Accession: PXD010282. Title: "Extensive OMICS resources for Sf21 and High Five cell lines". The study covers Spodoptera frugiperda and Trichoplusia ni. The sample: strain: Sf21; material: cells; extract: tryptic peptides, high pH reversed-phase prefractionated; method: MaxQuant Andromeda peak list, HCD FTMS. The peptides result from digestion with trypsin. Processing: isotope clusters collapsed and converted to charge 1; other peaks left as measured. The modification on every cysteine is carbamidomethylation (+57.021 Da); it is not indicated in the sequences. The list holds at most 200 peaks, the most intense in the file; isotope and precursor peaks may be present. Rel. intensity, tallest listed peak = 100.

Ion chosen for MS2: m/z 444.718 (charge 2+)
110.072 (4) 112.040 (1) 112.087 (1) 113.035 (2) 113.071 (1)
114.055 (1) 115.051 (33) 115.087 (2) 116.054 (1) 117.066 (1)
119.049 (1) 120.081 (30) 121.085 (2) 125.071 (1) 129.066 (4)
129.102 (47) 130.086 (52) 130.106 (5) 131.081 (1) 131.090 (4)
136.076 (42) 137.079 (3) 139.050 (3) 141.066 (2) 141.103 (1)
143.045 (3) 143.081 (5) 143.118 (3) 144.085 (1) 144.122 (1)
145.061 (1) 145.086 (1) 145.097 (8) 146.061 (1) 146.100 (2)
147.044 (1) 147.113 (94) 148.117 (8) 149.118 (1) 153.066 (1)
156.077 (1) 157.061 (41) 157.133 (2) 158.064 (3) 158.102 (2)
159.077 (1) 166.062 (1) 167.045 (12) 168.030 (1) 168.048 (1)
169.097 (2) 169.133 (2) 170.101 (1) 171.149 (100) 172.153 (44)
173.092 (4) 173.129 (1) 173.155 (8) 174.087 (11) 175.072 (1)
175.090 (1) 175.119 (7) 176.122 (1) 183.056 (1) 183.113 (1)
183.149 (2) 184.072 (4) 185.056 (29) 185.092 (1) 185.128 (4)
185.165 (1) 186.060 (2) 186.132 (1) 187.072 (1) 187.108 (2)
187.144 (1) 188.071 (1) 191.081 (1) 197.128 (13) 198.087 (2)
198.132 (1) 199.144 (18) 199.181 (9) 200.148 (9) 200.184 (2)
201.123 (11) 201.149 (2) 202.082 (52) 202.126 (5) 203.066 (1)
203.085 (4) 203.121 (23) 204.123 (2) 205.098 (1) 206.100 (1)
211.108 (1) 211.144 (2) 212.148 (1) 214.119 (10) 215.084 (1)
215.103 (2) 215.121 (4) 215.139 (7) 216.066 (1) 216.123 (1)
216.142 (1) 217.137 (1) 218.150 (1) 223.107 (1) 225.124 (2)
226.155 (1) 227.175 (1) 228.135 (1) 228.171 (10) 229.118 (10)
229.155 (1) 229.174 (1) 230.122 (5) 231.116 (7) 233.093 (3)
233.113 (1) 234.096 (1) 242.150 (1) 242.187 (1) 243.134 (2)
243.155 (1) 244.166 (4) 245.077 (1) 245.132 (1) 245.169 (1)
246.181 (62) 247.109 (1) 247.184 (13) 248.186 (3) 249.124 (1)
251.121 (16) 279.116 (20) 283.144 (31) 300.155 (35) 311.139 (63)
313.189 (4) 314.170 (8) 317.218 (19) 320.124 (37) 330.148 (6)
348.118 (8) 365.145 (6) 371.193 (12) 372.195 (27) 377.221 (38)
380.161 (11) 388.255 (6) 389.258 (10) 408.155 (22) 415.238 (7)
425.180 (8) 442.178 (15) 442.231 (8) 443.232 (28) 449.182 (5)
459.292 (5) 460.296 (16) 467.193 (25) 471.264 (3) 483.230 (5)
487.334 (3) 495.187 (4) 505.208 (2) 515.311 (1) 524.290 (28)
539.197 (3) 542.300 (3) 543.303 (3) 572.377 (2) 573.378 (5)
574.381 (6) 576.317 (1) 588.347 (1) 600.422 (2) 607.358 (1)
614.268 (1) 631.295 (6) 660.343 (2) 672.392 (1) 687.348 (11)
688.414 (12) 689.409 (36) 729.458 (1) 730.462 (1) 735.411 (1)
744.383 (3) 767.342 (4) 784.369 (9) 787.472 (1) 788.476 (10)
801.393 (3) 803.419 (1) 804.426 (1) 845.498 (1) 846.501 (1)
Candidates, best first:
1) SNYFMVK: 99%
Monoisotopic mass: 887.4211 Da | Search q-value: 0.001 | Protein: Piwi-like protein Siwi (LOC118265711, A0A2H1VJ96) | Protein positions: 148-154
Fragment matches: 147.11 is y_1 | 246.18 is y_2 | 130.09 is y_1-NH3 | 202.08 is b_2 | 129.10 is y_1-H2O | 136.08 is imm. Y | 377.22 is y_3 | 120.08 is imm. F | 185.06 is b_2-NH3 | 524.29 is y_4 | 442.18 is int(YFM) | 247.18 is y_2 isotope | 687.35 is y_5 | 174.09 is a_2 | 228.17 is y_2-H2O | 784.37 is y_6-NH3 | 148.12 is y_1 isotope | 348.12 is b_3-NH3 | 425.18 is int(NYF) | 365.15 is b_3 | 130.11 is y_1-H2O isotope | 131.09 is y_1-NH3 isotope | 203.09 is b_2 isotope | 495.19 is b_4-NH3 | 184.07 is b_2-H2O | 137.08 is imm. Y isotope | 801.39 is y_6 | 248.19 is y_2 2nd isotope | 121.09 is imm. F isotope | 149.12 is y_1 2nd isotope | 175.09 is a_2 isotope | 229.16 is y_2-NH3 | 229.17 is y_2-H2O isotope